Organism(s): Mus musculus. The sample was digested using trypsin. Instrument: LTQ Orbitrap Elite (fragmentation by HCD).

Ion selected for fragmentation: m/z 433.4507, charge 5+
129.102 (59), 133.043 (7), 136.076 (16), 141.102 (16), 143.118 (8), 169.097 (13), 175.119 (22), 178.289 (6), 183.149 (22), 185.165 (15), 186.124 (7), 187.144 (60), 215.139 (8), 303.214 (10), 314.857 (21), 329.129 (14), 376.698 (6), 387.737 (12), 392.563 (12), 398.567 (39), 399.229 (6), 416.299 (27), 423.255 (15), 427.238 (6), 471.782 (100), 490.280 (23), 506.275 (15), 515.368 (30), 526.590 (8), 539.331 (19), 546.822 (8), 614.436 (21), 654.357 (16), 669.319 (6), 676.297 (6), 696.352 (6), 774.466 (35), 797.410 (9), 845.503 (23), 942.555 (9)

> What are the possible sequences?
#1 TLKVHSC[Carbamidomethyl]GKPIPAC[Carbamidomethyl]VVLKR 0.99

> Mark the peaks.
mz,ion
133.043,Imm-C(cam)
141.102,int PA-CO
169.097,int PA
175.119,y1
186.124,int GK
187.144,a2
215.139,b2
303.214,y2
314.857,y8³⁺
329.129,int PAC[Carbamidomethyl]
387.737,y6²⁺
416.299,y3
423.255,y7²⁺
471.782,y8²⁺
506.275,b9²⁺
515.368,y4
614.436,y5
774.466,y6
845.503,y7
942.555,y8

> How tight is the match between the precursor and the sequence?
We calculate m/z 433.4509, so the error is -0.4 ppm.